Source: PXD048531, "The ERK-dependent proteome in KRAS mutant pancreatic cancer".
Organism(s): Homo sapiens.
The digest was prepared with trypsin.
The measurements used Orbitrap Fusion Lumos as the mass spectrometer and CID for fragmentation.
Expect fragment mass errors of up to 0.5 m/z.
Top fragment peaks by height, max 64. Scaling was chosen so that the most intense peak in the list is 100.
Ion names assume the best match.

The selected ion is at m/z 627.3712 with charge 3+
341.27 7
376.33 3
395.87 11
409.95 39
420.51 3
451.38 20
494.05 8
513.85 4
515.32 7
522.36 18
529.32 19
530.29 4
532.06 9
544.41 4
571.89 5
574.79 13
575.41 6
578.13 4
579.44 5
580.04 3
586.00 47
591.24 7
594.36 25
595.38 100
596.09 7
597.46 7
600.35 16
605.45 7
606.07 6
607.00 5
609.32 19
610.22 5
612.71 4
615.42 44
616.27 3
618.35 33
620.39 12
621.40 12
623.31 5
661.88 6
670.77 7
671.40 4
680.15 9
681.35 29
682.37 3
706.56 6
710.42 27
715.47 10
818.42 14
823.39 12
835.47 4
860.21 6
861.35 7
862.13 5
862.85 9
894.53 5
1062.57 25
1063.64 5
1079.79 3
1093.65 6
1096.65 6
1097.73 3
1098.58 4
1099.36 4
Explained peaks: 451.38 (y1); 522.36 (y2); 623.31 (y3); 710.42 (y4); 823.39 (y5); 894.53 (y6); 1062.57 (y8); 532.06 (y8++); 600.35 (y9++); 376.33 (b1); 544.41 (b3); 681.35 (b4); 818.42 (b5); 409.95 (b5++); 494.05 (b7++); 529.32 (b8++); 586.00 (b9++); 680.15 (b11++); 715.47 (b12++); 605.45 (y3-H2O); 620.39 (b10-H2O++); 682.37 (b4 iso1); 1063.64 (y8 iso1)
Suggested sequence: [+304.2071]-APAHHPAAISTAK[+304.2071]
How sure: almost certain, 99%
Runners-up: none
Formula: C72[13C]14H140N20[15N]4O22; Error: -0.4 ppm; Intensity explained: 44%; Bond coverage: 10 of 12; From protein: RRP12-like protein (RRP12, Q5JTH9); Taxon: Homo sapiens; Precursor neutral mass: 1879.092 Da; Order taken from the database: P2-A3, P6-A7